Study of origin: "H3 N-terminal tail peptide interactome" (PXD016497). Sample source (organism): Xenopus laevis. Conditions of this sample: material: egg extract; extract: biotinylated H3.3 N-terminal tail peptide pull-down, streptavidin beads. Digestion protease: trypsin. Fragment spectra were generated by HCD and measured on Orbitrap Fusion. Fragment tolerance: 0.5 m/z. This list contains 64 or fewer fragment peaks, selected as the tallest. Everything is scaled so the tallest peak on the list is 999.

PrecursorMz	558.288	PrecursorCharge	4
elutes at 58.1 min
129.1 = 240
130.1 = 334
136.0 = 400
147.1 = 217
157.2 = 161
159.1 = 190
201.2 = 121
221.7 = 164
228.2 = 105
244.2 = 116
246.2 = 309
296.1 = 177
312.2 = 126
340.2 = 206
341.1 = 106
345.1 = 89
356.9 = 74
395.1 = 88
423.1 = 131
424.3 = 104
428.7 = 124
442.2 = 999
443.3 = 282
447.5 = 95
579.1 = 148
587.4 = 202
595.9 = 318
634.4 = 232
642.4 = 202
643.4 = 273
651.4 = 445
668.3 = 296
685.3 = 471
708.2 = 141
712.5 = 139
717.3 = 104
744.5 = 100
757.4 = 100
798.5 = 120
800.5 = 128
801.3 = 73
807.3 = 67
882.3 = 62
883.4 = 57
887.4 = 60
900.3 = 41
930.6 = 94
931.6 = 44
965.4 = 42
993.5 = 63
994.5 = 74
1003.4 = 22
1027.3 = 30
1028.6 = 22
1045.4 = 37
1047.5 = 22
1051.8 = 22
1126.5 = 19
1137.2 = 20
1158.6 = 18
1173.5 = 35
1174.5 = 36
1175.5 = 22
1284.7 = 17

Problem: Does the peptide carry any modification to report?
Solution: None to report.

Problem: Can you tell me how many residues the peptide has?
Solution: Residue count: 18.

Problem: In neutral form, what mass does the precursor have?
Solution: With 1.00728 as the proton mass, (m/z − 1.00728) × 4 = 2229.123 Da.

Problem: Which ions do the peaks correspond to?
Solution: [(147.1, "y1"), (246.2, "y2"), (345.1, "y3"), (442.2, "y4"), (221.7, "y4++"), (685.3, "y6"), (798.5, "y7"), (340.2, "b3"), (882.3, "b7"), (1045.4, "b8"), (1173.5, "b9"), (587.4, "b9++"), (651.4, "b10++"), (717.3, "b11++"), (129.1, "y1-H2O"), (130.1, "y1-NH3"), (228.2, "y2-H2O"), (668.3, "y6-NH3"), (1028.6, "b8-NH3"), (1284.7, "b10-NH3"), (642.4, "b10-H2O++"), (312.2, "a3"), (136.0, "imm. Y"), (159.1, "imm. W"), (443.3, "y4 iso1")]

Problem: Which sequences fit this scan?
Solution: TTHIDKWYQQMLQDPVVK
How sure: confident

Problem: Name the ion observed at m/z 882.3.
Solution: m/z 882.3: b7, the first 7 residues (TTHIDKW), charge 1+.